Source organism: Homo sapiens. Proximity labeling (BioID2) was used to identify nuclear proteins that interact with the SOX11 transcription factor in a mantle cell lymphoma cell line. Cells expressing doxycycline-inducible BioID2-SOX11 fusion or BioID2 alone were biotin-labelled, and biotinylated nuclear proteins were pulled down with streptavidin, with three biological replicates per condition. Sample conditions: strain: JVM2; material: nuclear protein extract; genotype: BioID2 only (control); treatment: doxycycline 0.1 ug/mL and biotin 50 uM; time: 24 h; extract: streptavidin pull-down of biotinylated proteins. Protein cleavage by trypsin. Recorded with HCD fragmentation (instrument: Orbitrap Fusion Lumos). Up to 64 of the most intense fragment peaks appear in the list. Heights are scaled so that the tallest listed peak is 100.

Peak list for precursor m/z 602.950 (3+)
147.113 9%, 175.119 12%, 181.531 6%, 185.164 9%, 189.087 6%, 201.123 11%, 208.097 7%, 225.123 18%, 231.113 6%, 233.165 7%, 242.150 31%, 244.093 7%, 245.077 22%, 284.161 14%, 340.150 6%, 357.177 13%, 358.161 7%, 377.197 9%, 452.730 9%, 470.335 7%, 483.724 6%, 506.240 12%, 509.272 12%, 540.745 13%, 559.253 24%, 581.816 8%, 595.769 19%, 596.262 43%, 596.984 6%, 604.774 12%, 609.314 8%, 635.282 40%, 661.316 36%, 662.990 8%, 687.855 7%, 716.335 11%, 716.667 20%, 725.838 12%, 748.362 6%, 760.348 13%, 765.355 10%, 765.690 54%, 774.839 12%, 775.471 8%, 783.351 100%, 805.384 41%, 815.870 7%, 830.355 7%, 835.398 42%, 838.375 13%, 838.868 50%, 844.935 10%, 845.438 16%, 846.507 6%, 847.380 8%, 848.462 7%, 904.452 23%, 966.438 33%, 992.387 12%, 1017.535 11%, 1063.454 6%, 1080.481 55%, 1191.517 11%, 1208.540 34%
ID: no reliable match